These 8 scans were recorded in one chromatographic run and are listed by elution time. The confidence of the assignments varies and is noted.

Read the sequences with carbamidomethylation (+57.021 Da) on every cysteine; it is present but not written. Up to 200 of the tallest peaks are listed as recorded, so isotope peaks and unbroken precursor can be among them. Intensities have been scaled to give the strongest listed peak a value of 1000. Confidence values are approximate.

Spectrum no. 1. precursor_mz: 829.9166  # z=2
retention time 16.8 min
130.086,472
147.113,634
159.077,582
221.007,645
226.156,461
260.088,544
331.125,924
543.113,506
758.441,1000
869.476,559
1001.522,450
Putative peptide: ASGDLDVDQPKEEKK
Probability correct: 0.90
Alternatives: none in contention
Molecular formula: C69H115N19O28
Monoisotopic mass: 1657.8159 Da
Precursor mass error: +1.7 ppm
Ions assigned: y1-NH3 130.09, y1 147.11, b2 159.08, internal PK 226.16, internal SGD 260.09, b4 331.13, y6 758.44, y7-NH3 869.48, y8 1001.52

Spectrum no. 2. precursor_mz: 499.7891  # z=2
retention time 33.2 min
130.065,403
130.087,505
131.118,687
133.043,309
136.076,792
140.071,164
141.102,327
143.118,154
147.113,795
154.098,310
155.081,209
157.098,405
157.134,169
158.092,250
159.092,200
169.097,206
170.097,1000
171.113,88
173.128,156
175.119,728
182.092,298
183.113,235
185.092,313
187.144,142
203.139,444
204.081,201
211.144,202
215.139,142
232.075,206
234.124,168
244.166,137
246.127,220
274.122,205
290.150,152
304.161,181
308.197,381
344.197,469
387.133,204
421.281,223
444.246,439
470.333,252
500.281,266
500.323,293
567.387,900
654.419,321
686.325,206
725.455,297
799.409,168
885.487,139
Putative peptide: ICASPPLIK
Probability correct: 0.99
Alternatives: none in contention
Molecular formula: C45H79N11O12S
Monoisotopic mass: 997.5630 Da
Precursor mass error: +0.6 ppm
Ions assigned: y1-NH3 130.09, immonium C(cam) 133.04, y1 147.11, a2 246.13, b2 274.12, internal PPL 308.20, internal PPLI 421.28, y4 470.33, y5 567.39, y6 654.42, y7 725.46, y8 885.49

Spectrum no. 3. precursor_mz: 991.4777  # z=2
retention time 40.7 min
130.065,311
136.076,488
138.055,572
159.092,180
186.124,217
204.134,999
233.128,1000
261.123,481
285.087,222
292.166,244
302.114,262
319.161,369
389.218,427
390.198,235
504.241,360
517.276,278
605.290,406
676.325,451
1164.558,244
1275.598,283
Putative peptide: WDPYKQGFGNIATNADGK
Probability correct: 0.90
Alternatives: none in contention
Molecular formula: C89H128N24O28
Monoisotopic mass: 1980.9330 Da
Precursor mass error: +4.0 ppm
Ions assigned: immonium Y 136.08, immonium W 159.09, y2-H2O 186.12, y2 204.13, internal PY-CO 233.13, internal PY 261.12, internal YK 292.17, b2 302.11, y3 319.16, internal PYK 389.22, y4 390.20, y5 504.24, internal PYKQ 517.28, y6 605.29, y7 676.33, y12 1164.56, y13-NH3 1275.60

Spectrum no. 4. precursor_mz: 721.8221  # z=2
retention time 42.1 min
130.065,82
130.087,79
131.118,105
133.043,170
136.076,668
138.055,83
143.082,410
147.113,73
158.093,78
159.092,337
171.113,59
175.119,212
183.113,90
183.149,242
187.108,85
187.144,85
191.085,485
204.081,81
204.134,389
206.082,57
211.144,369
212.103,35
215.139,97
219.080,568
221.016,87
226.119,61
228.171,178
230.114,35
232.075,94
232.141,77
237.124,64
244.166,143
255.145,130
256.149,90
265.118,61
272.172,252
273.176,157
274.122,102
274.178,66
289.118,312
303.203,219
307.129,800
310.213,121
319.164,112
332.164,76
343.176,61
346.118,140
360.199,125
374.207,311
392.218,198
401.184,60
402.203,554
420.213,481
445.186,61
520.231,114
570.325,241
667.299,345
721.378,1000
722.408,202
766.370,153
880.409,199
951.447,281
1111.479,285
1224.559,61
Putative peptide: SMICANVFCGAGR
Probability correct: 0.99
Alternatives: none in contention
Molecular formula: C58H95N19O18S3
Monoisotopic mass: 1441.6265 Da
Precursor mass error: +2.2 ppm
Ions assigned: immonium C(cam) 133.04, y1-NH3 158.09, y1 175.12, a2 191.09, b2 219.08, y2 232.14, b3 332.16, y4-NH3 343.18, internal CAN 346.12, y4 360.20, internal CANV 445.19, y5 520.23, y6 667.30, y7 766.37, y8 880.41, y9 951.45, y10 1111.48, y11 1224.56

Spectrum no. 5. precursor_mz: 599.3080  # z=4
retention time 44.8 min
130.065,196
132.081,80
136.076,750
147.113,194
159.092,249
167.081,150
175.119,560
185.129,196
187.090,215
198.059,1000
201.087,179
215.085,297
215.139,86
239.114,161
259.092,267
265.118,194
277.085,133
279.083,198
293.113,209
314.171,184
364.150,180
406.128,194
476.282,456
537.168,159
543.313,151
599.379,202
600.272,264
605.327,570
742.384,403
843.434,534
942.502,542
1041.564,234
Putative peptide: M(+15.99)MEEIVKYEALVVTHESTIR
Probability correct: 0.45
Alternatives: MM(+15.99)EEIVKYEALVVTHESTIR, probability 0.45
Positional isomers that this scan does not fully resolve.
Ions assigned (best match): immonium Y 136.08, y1 175.12, internal AL 185.13, internal EA 201.09, b2-CH4SO 215.09, internal TI 215.14, internal TH 239.11, internal EE 259.09, internal YE-CO 265.12, b2 279.08, internal YE 293.11, internal EAL 314.17, internal YEA 364.15, y4 476.28, b4 537.17, y5 605.33, y6 742.38, y7 843.43, y8 942.50, y9 1041.56

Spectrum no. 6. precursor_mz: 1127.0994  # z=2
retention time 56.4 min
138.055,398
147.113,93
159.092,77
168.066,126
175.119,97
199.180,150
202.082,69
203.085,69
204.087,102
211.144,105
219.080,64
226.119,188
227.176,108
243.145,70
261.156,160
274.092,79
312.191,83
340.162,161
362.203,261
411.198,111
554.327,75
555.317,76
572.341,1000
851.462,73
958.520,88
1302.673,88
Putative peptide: LLNSPQNALGTWGESIPLTNK
Probability correct: 0.90
Alternatives: none in contention
Molecular formula: C100H161N27O32
Monoisotopic mass: 2252.1801 Da
Precursor mass error: +1.8 ppm
Ions assigned: y1 147.11, immonium W 159.09, a2 199.18, internal NS 202.08, internal IP 211.14, internal PQ 226.12, b2 227.18, y2-H2O 243.15, y2 261.16, internal PLT 312.19, internal PQN 340.16, y3 362.20, internal PQNA 411.20, y5-H2O 554.33, y5-NH3 555.32, y5 572.34, y9 958.52, y12 1302.67

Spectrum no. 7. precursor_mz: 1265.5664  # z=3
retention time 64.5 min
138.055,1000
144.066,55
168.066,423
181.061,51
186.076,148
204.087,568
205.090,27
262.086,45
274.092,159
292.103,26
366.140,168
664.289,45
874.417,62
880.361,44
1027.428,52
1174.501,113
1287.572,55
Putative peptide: NM(+15.99)GEFCGTQRPTDLDISGNAVDLLFFTDESGESR
Probability correct: 0.60
Alternatives: none in contention
Ions assigned: b2 262.09, y6 664.29, y8 880.36, y9 1027.43, y10 1174.50, y11 1287.57

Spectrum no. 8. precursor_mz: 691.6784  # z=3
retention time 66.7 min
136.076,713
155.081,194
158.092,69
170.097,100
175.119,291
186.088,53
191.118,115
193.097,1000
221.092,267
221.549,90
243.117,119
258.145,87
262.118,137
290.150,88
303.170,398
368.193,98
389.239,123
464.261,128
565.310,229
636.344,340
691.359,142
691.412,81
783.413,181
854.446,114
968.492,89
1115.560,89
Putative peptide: GYEPGVNAGIFNAFATAAFR
Probability correct: 0.90
Alternatives: none in contention
Molecular formula: C96H137N25O27
Monoisotopic mass: 2072.0116 Da
Precursor mass error: +0.9 ppm
Ions assigned: immonium Y 136.08, internal PG 155.08, y1-NH3 158.09, y1 175.12, internal NA 186.09, a2 193.10, b2 221.09, internal FN 262.12, internal AFA 290.15, internal PGVN 368.19, y4 464.26, y5 565.31, y6 636.34, y7 783.41, y8 854.45, y9 968.49, y10 1115.56

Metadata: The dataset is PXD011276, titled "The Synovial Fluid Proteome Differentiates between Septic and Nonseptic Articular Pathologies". The sample was taken from Equus caballus. Experimental condition: material: synovial fluid; health: osteoarthritis; extract: ProteoMiner low-abundance protein enrichment, on-bead tryptic digest. Protein cleavage by trypsin. Instrument | Q Exactive.